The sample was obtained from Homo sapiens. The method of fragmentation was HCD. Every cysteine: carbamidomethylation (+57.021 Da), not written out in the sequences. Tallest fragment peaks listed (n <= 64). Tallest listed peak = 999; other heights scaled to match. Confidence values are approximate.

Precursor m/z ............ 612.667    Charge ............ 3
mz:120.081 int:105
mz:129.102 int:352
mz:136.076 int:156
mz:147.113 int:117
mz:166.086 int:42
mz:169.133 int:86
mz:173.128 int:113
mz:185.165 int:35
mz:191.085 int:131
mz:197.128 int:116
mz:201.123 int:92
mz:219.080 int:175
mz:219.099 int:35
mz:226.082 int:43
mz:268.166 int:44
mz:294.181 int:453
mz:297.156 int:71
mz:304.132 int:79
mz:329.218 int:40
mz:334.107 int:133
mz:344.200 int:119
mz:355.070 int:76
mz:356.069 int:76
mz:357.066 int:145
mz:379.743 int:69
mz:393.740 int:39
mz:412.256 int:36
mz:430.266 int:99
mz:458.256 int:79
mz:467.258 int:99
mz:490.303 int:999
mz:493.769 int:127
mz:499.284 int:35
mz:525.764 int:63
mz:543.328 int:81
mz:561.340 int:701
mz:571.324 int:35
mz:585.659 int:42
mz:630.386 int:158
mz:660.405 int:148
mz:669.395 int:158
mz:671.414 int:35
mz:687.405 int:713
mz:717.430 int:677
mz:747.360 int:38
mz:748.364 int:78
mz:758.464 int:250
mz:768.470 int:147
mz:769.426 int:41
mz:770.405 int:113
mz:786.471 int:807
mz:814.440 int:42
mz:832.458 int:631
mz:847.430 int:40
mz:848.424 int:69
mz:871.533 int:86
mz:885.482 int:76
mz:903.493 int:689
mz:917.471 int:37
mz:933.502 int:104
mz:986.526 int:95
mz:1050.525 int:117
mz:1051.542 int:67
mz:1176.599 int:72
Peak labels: 147.113 y1+ +K; 294.181 y2+ +F; 197.128 y3++ +V; 490.303 y4+ +P; 561.340 y5+ +A; 660.405 y6+ +V; 717.430 y7+ +G; 832.458 y8+ +D; 903.493 y9+ +A; 1050.525 y10+ +M(+15.99); 525.764 y10++; 329.218 b3+ +KTV; 430.266 b4+ +T; 630.386 b6+ +SL; 687.405 b7+ +G; 786.471 b8+ +V; 393.740 b8++; 933.502 b9+ +M(+15.99); 467.258 b9++; 1176.599 b12+ +ADG; 129.102 y1-H2O+; 814.440 y8-H2O+; 885.482 y9-H2O+; 412.256 b4-H2O+; 499.284 b5-H2O+; 669.395 b7-H2O+; 458.256 b9-H2O++; 986.526 b10-H2O+; 493.769 b10-H2O++; 173.128 internal TV-CO; 191.085 internal M(+15.99)A-CO; 201.123 internal TV; 219.080 internal M(+15.99)A; 268.166 internal VAP; 304.132 internal GVM(+15.99); 334.107 internal M(+15.99)AD; 120.081 imm F
Call: KTVTSLGVM(+15.99)ADGVAPVFK
Reliability: 99%
Elemental formula: C82H138N20O25S; Monoisotopic mass: 1834.9863 Da; Intensity explained: 80%; Bond coverage: 14 of 17; Source protein: WW domain-binding protein 4 (WBP4, O75554)